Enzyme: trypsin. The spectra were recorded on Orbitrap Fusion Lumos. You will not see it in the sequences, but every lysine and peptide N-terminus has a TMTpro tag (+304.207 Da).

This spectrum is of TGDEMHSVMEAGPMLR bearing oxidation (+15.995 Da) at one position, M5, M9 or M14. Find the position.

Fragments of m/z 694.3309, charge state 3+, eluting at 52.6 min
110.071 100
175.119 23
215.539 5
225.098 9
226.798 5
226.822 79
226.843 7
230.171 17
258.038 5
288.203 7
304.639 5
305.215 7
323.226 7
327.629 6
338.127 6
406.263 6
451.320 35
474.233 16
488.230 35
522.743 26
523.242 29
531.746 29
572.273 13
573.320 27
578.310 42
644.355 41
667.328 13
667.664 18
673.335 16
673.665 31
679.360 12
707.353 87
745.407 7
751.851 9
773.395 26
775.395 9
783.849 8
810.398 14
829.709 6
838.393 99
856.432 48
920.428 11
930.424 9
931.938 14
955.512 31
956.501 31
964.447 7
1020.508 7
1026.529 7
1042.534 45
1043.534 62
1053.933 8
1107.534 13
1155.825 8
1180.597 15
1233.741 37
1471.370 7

Answer: M9 (TGDEMHSVM[Oxidation]EAGPMLR). On the basis of b6^2 at 488.230, b7^2 at 531.746 and b5 at 838.393, the site that fits is M9, not M5. Looking at y5 at 573.320, y6 at 644.355 and y7 at 773.395, the match is with M9, not with M14.

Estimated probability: 99%
Peaks accounted for:
  110.071 imm(H)
  838.393 b5
  707.353 b4
  856.432 y8-CH4SO
  1042.534 y10-CH4SO
  578.310 b3
  644.355 y6
  488.230 b6^2
  531.746 b7^2
  523.242 b7-H2O^2 13C
  573.320 y5
  522.743 b7-H2O^2
  773.395 y7
  175.119 y1
  810.398 a5
  572.273 b8-H2O^2
  679.360 a4
  920.428 y8
  225.098 internal HS
  288.203 y2
  305.215 tag ion
  406.263 b1